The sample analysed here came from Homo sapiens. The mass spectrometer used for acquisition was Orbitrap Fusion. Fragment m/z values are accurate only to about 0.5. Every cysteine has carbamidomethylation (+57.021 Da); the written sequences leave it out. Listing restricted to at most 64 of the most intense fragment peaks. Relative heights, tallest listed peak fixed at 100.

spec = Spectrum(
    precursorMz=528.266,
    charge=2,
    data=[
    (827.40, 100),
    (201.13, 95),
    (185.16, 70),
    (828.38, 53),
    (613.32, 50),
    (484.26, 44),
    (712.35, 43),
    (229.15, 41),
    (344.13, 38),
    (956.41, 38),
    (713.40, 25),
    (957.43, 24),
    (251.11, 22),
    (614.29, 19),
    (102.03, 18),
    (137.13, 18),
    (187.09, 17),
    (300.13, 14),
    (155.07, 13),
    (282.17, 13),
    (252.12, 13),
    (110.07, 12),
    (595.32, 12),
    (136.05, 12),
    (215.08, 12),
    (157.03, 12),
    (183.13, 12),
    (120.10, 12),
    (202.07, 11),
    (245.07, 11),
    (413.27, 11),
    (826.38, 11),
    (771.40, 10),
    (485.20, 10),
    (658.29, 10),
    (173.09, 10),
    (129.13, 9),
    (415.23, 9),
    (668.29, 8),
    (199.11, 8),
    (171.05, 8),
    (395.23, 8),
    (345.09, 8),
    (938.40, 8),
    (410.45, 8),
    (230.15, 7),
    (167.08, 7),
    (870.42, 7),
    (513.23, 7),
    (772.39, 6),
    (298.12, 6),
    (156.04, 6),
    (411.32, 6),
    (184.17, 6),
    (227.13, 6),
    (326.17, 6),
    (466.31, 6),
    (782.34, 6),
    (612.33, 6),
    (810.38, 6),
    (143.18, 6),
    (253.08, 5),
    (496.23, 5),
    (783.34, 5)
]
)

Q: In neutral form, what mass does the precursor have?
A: Using (m/z − 1.00728) × 2, the mass is 1054.517 Da.

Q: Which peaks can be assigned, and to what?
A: 185.16 (y1), 300.13 (y2), 413.27 (y3), 484.26 (y4), 613.32 (y5), 712.35 (y6), 827.40 (y7), 956.41 (y8), 229.15 (b2), 344.13 (b3), 167.08 (y1-H2O), 282.17 (y2-H2O), 395.23 (y3-H2O), 466.31 (y4-H2O), 595.32 (y5-H2O), 298.12 (y5-H2O²⁺), 810.38 (y7-NH3), 938.40 (y8-H2O), 326.17 (b3-H2O), 201.13 (a2), 415.23 (a4), 485.20 (y4+i), 614.29 (y5+i), 713.40 (y6+i), 828.38 (y7+i), 957.43 (y8+i)

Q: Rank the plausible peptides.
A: VEDVEALDR[Label:13C(6)15N(4)] - 0.99

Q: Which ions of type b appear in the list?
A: b2 and b3.

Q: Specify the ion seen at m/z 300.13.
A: The peak at m/z 300.13 is assigned to y2, which represents the last 2 residues (DR), charge 1+.

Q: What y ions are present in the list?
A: y1, y2, y3, y4, y5, y6, y7 and y8.